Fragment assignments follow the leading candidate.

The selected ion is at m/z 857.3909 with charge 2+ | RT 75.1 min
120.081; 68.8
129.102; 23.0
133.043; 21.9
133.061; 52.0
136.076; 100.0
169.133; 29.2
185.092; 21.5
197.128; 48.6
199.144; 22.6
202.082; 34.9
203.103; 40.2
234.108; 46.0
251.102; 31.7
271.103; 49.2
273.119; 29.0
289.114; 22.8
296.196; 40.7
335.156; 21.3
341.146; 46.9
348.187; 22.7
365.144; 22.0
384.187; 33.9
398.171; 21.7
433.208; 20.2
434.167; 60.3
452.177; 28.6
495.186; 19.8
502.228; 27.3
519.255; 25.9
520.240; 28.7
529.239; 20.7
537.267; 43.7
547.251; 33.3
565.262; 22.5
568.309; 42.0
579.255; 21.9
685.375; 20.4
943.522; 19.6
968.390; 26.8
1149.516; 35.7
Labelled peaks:
133.043 immonium C(cam)
133.061 y1
136.076 immonium Y
234.108 y2
251.102 b2
271.103 internal SNS-18
273.119 internal SNA
289.114 internal SNS
296.196 internal PVV
335.156 y3
365.144 b3
434.167 b4-18
452.177 b4
495.186 y4
537.267 a5
547.251 b5-18
565.262 b5
568.309 internal PVVSNA
1149.516 y11
Peptide matches: {"YSNSLPVVSNASC[Carbamidomethyl]TTN": "almost certain"}
Modified residues: carbamidomethylation on C13; Elemental formula: C70H112N20O28S; Calculated mass: 1712.7676 Da; Matched intensity: 54%; Backbone bonds with an ion: 8 of 15; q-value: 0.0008; Observed mass: 1712.767 Da

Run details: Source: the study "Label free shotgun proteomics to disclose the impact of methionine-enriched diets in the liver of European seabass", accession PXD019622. This sample is of Dicentrarchus labrax origin. Recorded for this sample: material: liver; time: 85 days of feeding. Enzyme: trypsin. Spectra from Q Exactive.